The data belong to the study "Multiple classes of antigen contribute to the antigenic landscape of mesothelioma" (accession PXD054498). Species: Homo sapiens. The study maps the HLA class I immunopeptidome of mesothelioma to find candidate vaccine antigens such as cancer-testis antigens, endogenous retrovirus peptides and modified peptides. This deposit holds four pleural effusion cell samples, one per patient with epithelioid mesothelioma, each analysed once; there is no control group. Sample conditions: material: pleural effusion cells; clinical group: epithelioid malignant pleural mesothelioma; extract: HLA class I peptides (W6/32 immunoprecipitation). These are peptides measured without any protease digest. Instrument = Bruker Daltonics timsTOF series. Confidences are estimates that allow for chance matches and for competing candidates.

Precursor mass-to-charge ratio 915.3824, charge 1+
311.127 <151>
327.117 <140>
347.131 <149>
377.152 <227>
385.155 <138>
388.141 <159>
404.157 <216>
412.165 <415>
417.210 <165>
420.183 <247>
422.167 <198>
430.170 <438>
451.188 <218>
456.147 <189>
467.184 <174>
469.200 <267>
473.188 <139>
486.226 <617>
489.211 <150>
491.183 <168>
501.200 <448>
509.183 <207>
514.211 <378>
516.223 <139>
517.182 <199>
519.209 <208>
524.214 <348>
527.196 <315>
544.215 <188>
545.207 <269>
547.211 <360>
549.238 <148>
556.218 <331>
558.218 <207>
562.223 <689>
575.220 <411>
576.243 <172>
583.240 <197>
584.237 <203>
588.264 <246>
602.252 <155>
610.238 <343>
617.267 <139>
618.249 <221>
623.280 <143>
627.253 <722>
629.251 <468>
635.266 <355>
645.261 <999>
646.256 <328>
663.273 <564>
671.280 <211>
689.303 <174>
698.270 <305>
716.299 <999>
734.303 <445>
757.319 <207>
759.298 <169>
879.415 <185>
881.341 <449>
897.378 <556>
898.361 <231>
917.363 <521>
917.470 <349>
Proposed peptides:
1. ASQSGMTAY [0.45]
2. ASQAGM[Oxidation]TAY [0.45]
The fragments do not clearly separate these candidates.
Peak identities for the first candidate: 645.26 is b7-H2O, 716.30 is b8-H2O, 562.22 is b6, 663.27 is b7, 897.38 is prec-H2O, 629.25 is y6, 734.30 is b8, 635.27 is a7, 524.21 is y5-H2O, 646.26 is b7-NH3, 545.21 is b6-NH3, 898.36 is prec-NH3, 404.16 is internal QSGM, 757.32 is y7, 544.22 is b6-H2O, 467.18 is y4-H2O